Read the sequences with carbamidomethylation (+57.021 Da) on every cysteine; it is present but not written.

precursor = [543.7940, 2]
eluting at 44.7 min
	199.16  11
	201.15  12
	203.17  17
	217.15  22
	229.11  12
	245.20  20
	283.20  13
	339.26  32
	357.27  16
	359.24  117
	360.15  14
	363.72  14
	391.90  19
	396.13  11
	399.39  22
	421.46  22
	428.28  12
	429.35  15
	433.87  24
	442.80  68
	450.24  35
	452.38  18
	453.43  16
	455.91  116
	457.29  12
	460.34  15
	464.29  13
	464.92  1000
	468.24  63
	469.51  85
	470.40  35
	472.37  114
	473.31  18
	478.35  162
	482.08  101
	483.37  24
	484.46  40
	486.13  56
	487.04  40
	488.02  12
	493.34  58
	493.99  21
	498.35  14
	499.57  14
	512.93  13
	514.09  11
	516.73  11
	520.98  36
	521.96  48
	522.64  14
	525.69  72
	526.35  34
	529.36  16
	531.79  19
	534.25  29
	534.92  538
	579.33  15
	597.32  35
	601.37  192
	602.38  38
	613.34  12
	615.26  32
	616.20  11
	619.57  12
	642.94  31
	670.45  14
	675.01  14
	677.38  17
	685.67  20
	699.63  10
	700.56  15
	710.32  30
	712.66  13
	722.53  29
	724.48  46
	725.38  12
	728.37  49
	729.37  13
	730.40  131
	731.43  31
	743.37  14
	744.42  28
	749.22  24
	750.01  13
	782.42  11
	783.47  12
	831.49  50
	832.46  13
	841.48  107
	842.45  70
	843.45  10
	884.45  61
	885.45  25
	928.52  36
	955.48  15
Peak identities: 339.26 = b4-H2O+ | 359.24 = y3+ | 360.15 = y3+ iso1 | 455.91 = y8-H2O++ | 464.92 = y8++ | 468.24 = b5-H2O+ | 472.37 = y4+ | 473.31 = y4+ iso1 | 478.35 = b9++ | 486.13 = b5+ | 493.34 = y9++ | 534.92 = p-H2O++ | 597.32 = b6-H2O+ | 601.37 = y5+ | 602.38 = y5+ iso1 | 615.26 = b6+ | 616.20 = b6+ iso1 | 710.32 = b7-H2O+ | 728.37 = b7+ | 729.37 = b7+ iso1 | 730.40 = y6+ | 731.43 = y6+ iso1 | 831.49 = y7+ | 832.46 = y7+ iso1 | 884.45 = b8+ | 885.45 = b8+ iso1 | 928.52 = y8+
Leading candidate: TGPTEEIRAL (0.99)
Modified residues: none; Formula: C46H79N13O17; Precursor error: +1.6 ppm; Intensity explained: 64%; Backbone bonds with an ion: 9 of 9; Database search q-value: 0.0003; Source protein: Napsin-A (NAPSA, O96009); Location: 290-299; Precursor neutral mass: 1085.573 Da; Order not shown by the fragments: none

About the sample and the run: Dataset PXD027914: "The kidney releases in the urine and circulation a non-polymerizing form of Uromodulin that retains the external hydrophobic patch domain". The sample was sourced from Homo sapiens. Recorded for this sample: method: Orbitrap Fusion Lumos, chymotrypsin digest, CID. Proteins were proteolysed with chymotrypsin. Dissociation method: CID. MS2 resolution: low (0.5 m/z tolerance).